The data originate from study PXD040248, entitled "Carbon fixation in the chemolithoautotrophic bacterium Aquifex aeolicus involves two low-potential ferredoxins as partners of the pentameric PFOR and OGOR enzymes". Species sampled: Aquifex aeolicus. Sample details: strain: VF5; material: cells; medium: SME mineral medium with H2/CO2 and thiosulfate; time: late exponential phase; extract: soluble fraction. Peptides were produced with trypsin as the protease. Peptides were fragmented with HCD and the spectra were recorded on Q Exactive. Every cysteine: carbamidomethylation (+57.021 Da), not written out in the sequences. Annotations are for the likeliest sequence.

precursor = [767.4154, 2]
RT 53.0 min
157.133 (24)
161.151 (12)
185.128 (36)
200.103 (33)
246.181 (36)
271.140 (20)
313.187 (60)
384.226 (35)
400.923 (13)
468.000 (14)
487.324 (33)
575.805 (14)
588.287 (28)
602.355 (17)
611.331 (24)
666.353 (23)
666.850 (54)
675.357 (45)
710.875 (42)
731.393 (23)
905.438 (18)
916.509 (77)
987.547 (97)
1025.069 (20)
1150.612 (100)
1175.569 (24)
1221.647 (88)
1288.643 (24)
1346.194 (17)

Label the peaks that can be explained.
246.181 [y2], 487.324 [y4], 602.355 [y5], 731.393 [y6], 916.509 [y8], 987.547 [y9], 1150.612 [y10], 575.805 [y10++], 1221.647 [y11], 611.331 [y11++], 710.875 [y13++], 185.128 [b2], 313.187 [b3], 384.226 [b4], 1175.569 [b11], 588.287 [b11++], 1288.643 [b12], 666.353 [y12-H2O++], 666.850 [y12-NH3++], 157.133 [a2], 200.103 [int. AQ], 271.140 [int. AQA]

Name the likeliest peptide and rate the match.
IAQAYAGKEDQLVK [very strong, 99%]

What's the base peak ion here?
m/z 1150.612 represents y10, namely the last 10 residues (YAGKEDQLVK), charge 1+.